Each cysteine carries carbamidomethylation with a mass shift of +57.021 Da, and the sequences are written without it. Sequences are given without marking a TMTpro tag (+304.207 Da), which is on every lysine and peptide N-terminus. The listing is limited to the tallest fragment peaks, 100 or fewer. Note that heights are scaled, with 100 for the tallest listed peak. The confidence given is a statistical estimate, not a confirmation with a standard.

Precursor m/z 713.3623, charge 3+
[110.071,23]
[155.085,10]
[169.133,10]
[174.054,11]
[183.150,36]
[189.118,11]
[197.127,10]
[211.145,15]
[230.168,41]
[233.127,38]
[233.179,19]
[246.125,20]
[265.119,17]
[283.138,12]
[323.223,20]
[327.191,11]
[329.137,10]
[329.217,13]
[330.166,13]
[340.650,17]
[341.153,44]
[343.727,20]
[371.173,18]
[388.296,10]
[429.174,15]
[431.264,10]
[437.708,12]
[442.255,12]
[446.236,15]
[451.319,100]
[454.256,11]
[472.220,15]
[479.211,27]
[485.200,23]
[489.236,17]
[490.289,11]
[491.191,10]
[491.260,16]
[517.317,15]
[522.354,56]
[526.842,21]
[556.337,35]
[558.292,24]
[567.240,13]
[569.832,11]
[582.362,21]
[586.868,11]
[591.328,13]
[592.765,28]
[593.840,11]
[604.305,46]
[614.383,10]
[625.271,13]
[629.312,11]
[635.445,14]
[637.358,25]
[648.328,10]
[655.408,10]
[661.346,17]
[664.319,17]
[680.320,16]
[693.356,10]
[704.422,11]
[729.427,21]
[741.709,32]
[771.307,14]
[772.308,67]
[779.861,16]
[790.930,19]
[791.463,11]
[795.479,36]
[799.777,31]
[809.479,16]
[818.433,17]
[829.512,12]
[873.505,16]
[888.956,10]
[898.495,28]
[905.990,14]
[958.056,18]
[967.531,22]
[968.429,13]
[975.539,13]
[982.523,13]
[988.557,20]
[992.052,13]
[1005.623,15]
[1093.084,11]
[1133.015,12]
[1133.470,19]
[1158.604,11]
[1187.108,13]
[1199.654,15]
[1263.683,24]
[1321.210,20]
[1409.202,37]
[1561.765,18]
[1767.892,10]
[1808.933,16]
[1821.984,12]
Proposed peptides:
* CCM[+15.9949]PYTPICIAK - secure
Monoisotopic mass: 2137.0689 Da | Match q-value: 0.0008 | Taxon: Homo sapiens | Residues the ladder does not order: C1-C2, P4-T6, P7-I8
Fragment annotation: 451.319: y1 | 522.354: y2 | 625.271: b2 | 635.445: y3 | 772.308: b3 | 795.479: y4 | 968.429: b5-CH4SO | 1133.470: b6

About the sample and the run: The biological source of the sample is Homo sapiens. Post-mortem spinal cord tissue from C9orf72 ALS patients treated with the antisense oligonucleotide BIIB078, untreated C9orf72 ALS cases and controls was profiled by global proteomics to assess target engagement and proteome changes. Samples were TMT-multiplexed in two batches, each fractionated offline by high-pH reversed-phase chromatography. Recorded for this sample: run type: fraction series; material: spinal cord tissue; extract: high-pH reversed-phase peptide fraction; fraction: 24. The protease used was trypsin. Peptides were fragmented with HCD and the spectra were recorded on Orbitrap Astral.